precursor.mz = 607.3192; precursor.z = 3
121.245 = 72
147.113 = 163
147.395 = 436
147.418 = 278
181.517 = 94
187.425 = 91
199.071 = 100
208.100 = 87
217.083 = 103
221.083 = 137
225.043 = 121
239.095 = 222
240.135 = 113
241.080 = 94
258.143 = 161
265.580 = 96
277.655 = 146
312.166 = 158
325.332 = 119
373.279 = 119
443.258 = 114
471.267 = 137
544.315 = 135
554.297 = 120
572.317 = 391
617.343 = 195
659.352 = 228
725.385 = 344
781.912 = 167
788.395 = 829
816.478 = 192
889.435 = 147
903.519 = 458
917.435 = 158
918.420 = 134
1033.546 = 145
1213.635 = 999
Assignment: RLSNTSEESDTQVIIK [confident]
Formula: C75H130N22O30
Calculated monoisotopic mass: 1818.9323 Da
Precursor error: +1.9 ppm
From protein: Zinc finger CCCH domain-containing protein 14 (LOC113495671, A0A7E5VPS4)
Location: 674-689
Observed mass: 1818.936 Da
Fragment annotation:
147.113 y1
277.655 b5-H2O++
373.279 y3
443.258 y8-H2O++
471.267 b4
554.297 b5-H2O
572.317 b5
659.352 b6
788.395 b7
816.478 y7
889.435 a8
903.519 y8
917.435 b8

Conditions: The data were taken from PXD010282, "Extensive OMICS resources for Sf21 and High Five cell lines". The study's record names Spodoptera frugiperda and Trichoplusia ni. The sample: strain: High Five; material: cells; extract: tryptic peptides, high pH reversed-phase prefractionated; method: MaxQuant Andromeda peak list, HCD FTMS. Digested with trypsin. Fragments with a clear isotope pattern were recalculated as singly charged ions.